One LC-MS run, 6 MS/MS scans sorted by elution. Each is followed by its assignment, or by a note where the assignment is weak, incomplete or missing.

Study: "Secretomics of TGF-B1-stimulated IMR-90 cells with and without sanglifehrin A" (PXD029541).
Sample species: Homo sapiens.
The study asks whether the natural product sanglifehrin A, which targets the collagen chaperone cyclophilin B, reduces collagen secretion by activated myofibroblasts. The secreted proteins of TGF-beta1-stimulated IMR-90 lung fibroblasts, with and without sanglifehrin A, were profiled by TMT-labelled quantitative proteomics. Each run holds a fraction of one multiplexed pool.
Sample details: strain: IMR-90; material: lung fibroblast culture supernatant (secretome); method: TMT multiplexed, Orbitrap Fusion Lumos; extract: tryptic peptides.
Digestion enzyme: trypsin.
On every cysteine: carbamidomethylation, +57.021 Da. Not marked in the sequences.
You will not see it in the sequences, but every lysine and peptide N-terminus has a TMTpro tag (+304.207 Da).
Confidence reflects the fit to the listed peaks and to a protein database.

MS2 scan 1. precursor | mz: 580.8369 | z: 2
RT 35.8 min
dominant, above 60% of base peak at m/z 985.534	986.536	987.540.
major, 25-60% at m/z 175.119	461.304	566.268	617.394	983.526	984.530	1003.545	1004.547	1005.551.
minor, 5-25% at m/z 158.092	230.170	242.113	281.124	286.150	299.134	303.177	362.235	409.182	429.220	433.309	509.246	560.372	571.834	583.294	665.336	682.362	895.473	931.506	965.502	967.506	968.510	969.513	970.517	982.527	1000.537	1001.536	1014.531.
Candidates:
#1 GVVGP(+15.99)QGAR: 70%
What each peak is:
* 175.119 = y1
* 303.177 = y3
* 362.235 = b1
* 461.304 = b2
* 560.372 = b3
* 617.394 = b4
* 158.092 = y1-NH3
* 286.150 = y3-NH3
* 433.309 = a2
* 571.834 = parent-H2O++
* 299.134 = internal GP(+15.99)Q

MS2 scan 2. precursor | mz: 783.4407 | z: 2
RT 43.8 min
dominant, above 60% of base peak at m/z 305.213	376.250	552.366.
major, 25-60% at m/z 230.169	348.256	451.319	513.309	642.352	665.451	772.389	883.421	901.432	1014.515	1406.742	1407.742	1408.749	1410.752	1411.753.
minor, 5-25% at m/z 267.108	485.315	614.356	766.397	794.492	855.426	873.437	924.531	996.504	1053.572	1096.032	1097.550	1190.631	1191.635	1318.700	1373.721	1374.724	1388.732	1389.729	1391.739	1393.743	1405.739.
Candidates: no reliable match

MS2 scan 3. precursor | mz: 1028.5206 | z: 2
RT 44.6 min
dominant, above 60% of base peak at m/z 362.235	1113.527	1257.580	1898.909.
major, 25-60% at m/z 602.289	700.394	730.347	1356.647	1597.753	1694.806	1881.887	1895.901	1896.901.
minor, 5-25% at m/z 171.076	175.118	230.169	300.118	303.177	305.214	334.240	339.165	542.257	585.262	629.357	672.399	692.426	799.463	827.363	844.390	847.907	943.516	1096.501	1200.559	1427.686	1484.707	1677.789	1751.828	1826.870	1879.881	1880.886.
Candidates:
#1 GPP(+15.99)GAVGSP(+15.99)GVNGAP(+15.99)GEAGR: 75%
What each peak is:
* 175.118 = y1
* 303.177 = y3
* 602.289 = y6
* 730.347 = y8
* 844.390 = y9
* 1113.527 = y12
* 1200.559 = y13
* 1257.580 = y14
* 1356.647 = y15
* 1427.686 = y16
* 1484.707 = y17
* 1597.753 = y18
* 1694.806 = y19
* 847.907 = y19++
* 362.235 = b1
* 629.357 = b4
* 700.394 = b5
* 799.463 = b6
* 943.516 = b8
* 585.262 = y6-NH3
* 827.363 = y9-NH3
* 1096.501 = y12-NH3
* 1677.789 = y19-NH3
* 334.240 = a1
* 672.399 = a5
* 171.076 = internal P(+15.99)G
* 300.118 = internal P(+15.99)GE
* 339.165 = internal PP(+15.99)GA
* 305.214 = tag ion

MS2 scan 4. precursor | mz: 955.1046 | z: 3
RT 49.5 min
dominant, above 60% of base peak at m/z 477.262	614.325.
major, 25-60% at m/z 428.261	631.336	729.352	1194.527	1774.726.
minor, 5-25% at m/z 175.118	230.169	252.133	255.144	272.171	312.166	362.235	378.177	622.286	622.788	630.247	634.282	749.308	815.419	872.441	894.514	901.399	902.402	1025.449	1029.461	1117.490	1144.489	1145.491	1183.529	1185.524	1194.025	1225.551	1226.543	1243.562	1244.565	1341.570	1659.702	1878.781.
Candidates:
#1 GDPGPSGPP(+15.99)GPPGDDGERGDDGEVGPR: 35%
#2 GDPGPSGPPGPP(+15.99)GDDGERGDDGEVGPR: 35%
What each peak is (first sequence):
* 175.118 = y1
* 272.171 = y2
* 428.261 = y4
* 614.325 = y6
* 729.352 = y7
* 901.399 = y9
* 1243.562 = y12
* 622.286 = y12++
* 1145.491 = y24++
* 1194.025 = y25++
* 362.235 = b1
* 477.262 = b2
* 631.336 = b4
* 815.419 = b6
* 872.441 = b7
* 255.144 = y2-NH3
* 312.166 = y3-NH3
* 1225.551 = y12-H2O
* 1226.543 = y12-NH3
* 1341.570 = y13-NH3
* 252.133 = internal PGP
* 622.788 = y12++ isotope
* 902.402 = y9 isotope
* 1244.565 = y12 isotope

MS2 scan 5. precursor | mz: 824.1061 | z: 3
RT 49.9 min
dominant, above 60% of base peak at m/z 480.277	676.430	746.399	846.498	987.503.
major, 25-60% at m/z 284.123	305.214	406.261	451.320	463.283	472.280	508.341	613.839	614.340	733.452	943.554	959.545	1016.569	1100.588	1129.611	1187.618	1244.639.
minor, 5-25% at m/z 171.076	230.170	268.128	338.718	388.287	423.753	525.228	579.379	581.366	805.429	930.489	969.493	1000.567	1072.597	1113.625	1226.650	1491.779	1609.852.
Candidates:
#1 TGP(+15.99)P(+15.99)GPSGISGPP(+15.99)GP(+15.99)P(+15.99)GPAGK: 60%
#2 TGP(+15.99)P(+15.99)GPSGISGP(+15.99)P(+15.99)GPP(+15.99)GPAGK: 10%
What each peak is (first sequence):
* 451.320 = y1
* 508.341 = y2
* 579.379 = y3
* 676.430 = y4
* 338.718 = y4++
* 733.452 = y5
* 846.498 = y6
* 423.753 = y6++
* 959.545 = y7
* 480.277 = y7++
* 1016.569 = y8
* 1129.611 = y9
* 613.839 = y10++
* 406.261 = b1
* 463.283 = b2
* 746.399 = b5
* 930.489 = b7
* 987.503 = b8
* 1100.588 = b9
* 1187.618 = b10
* 1244.639 = b11
* 1609.852 = y15-H2O
* 805.429 = y15-H2O++
* 969.493 = b8-H2O
* 1072.597 = a9
* 171.076 = internal GP(+15.99)
* 268.128 = internal P(+15.99)GP
* 284.123 = internal GP(+15.99)P(+15.99)
* 525.228 = internal P(+15.99)P(+15.99)GPSG
* 305.214 = tag ion
* 614.340 = y10++ isotope

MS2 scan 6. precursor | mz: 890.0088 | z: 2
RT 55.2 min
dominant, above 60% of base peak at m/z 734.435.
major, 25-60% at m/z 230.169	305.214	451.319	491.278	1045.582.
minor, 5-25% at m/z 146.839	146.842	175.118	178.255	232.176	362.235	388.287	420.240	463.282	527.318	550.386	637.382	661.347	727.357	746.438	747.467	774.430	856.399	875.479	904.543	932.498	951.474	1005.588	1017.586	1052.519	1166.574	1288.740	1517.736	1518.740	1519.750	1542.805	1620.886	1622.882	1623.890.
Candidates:
#1 GEP(+15.99)GITGLPGEK: 75%
What each peak is:
* 451.319 = y1
* 637.382 = y3
* 734.435 = y4
* 904.543 = y6
* 1005.588 = y7
* 1288.740 = y10
* 362.235 = b1
* 491.278 = b2
* 661.347 = b4
* 774.430 = b5
* 875.479 = b6
* 932.498 = b7
* 1045.582 = b8
* 463.282 = a2
* 746.438 = a5
* 1017.586 = a8
* 305.214 = tag ion